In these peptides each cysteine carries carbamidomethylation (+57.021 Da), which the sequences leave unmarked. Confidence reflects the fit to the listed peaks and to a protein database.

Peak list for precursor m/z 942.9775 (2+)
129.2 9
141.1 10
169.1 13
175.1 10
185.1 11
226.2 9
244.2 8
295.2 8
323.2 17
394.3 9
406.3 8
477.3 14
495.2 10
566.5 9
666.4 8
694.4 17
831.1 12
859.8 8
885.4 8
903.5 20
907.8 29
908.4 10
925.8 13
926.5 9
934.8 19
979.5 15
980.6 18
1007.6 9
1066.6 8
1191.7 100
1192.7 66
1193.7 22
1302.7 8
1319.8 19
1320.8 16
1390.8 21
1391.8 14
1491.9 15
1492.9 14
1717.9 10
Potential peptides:
1. APGPATAQPSGQYEELLR (99%)
Theoretical neutral mass: 1883.9377 Da
Error: +1.4 ppm
Explained intensity: 71%
Bonds covered: 10 of 17
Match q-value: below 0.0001
Taxon: Toxoplasma gondii
Precursor neutral mass: 1883.940 Da
What each peak is: 141.1 = a2; 169.1 = b2; 175.1 = y1; 226.2 = b3; 295.2 = a4; 323.2 = b4; 394.3 = b5; 477.3 = b6-H2O; 495.2 = b6; 566.5 = b7; 666.4 = a8; 694.4 = b8; 907.8 = y17++; 934.8 = parent-NH3++; 1007.6 = y8; 1191.7 = y10; 1192.7 = y10 M+1; 1302.7 = y11-NH3; 1319.8 = y11; 1320.8 = y11 M+1; 1390.8 = y12; 1391.8 = y12 M+1; 1491.9 = y13; 1492.9 = y13 M+1

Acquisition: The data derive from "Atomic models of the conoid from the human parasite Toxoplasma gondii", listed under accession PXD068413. The material is from Toxoplasma gondii. The protease here was trypsin. Which instrument? Orbitrap Eclipse. Expect fragment mass errors of up to 0.5 m/z.